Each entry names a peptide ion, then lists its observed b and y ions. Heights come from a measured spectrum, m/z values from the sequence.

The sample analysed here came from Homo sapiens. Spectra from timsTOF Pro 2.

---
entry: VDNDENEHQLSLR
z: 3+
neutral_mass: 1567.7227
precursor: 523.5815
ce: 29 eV
data:
- [677.821, 10000, "y11++"]
- [735.334, 8472, "y12++"]
- [620.799, 5562, "y10++"]
- [375.235, 5371, "y3"]
- [488.319, 5254, "y4"]
- [563.286, 4158, "y9++"]
- [616.378, 3022, "y5"]
- [441.743, 2118, "y7++"]
- [498.765, 2015, "y8++"]
- [541.213, 1772, "b9++"]
- [996.522, 1697, "y8"]
- [753.437, 1620, "y6"]
- [215.103, 1531, "b2"]
- [329.146, 1505, "b3"]
- [1240.592, 1161, "y10"]
- [882.479, 1135, "y7"]
- [377.222, 1046, "y6++"]
- [1125.565, 919, "y9"]
- [444.173, 344, "b4"]

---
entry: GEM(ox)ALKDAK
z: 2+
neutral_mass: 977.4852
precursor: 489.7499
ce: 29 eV
data:
- [645.393, 10000, "y6"]
- [333.177, 8979, "y3"]
- [832.387, 8979, "b8"]
- [761.350, 8394, "b7"]
- [574.356, 7954, "y5"]
- [405.144, 7739, "b4"]
- [461.272, 7593, "y4"]
- [646.323, 5400, "b6"]
- [792.428, 5181, "y7"]

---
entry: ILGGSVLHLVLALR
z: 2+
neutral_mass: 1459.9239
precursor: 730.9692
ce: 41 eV
data:
- [684.477, 10000, "y6"]
- [777.462, 8374, "b8"]
- [934.620, 8228, "y8"]
- [821.536, 8086, "y7"]
- [472.324, 8037, "y4"]
- [428.250, 7847, "b5"]
- [640.403, 6602, "b7"]
- [359.240, 6172, "y3"]
- [1120.720, 4929, "y10"]
- [288.203, 4832, "y2"]
- [571.393, 4546, "y5"]
- [527.319, 3779, "b6"]
- [1177.742, 3635, "y11"]
- [1347.847, 3396, "y13"]
- [1033.688, 3254, "y9"]
- [1173.735, 3206, "b12"]
- [989.614, 2776, "b10"]
- [1234.763, 2583, "y12"]
- [890.546, 526, "b9"]

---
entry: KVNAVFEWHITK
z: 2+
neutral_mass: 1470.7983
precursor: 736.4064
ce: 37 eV
data:
- [659.388, 10000, "b6"]
- [1130.599, 8838, "y9"]
- [413.251, 8604, "b4"]
- [1059.562, 8604, "y8"]
- [1244.642, 6626, "y10"]
- [1111.568, 5815, "b9"]

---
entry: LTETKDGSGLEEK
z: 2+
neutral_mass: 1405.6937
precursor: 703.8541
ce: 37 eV
data:
- [1063.527, 10000, "y10"]
- [688.351, 9106, "b6"]
- [834.384, 7144, "y8"]
- [1192.569, 6665, "y11"]
- [405.198, 6069, "y3"]
- [1131.553, 5894, "b11"]
- [662.336, 5415, "y6"]
- [962.479, 4346, "y9"]
- [719.357, 3870, "y7"]
- [1002.510, 3154, "b10"]